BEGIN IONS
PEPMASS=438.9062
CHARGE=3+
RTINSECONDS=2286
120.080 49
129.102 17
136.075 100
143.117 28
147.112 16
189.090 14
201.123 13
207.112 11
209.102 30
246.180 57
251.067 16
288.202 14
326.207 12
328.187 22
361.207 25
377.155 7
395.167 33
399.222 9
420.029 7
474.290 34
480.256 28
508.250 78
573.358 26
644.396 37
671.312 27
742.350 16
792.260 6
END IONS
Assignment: HAEGIYAVIDVK 99%
Molecular formula: C60H95N15O18
Calculated mass: 1313.6980 Da
Error: -0.9 ppm
Organism: Mycolicibacterium smegmatis
Assigned peaks:
y1-H2O: 129.10
Y immonium: 136.08
y1: 147.11
b2: 209.10
y2: 246.18
int VID: 328.19
y3: 361.21
b4-H2O: 377.16
b4: 395.17
int AVID: 399.22
y4: 474.29
a5: 480.26
b5: 508.25
y5: 573.36
y6: 644.40
b6: 671.31
b7: 742.35

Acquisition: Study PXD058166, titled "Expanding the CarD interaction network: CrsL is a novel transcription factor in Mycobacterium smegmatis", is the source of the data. Derived from Mycolicibacterium smegmatis. Sample conditions: material: cells; genotype: CarD-FLAG; treatment: anhydrotetracycline induction; dose: 1 ng/mL anhydrotetracycline; time: exponential phase (6 h); medium: Middlebrook 7H9 with 0.2% glycerol and 0.05% Tween 80; extract: anti-FLAG immunoprecipitation eluate. The proteins were cleaved with trypsin. Fragmentation: HCD; instrument: Orbitrap Fusion Lumos.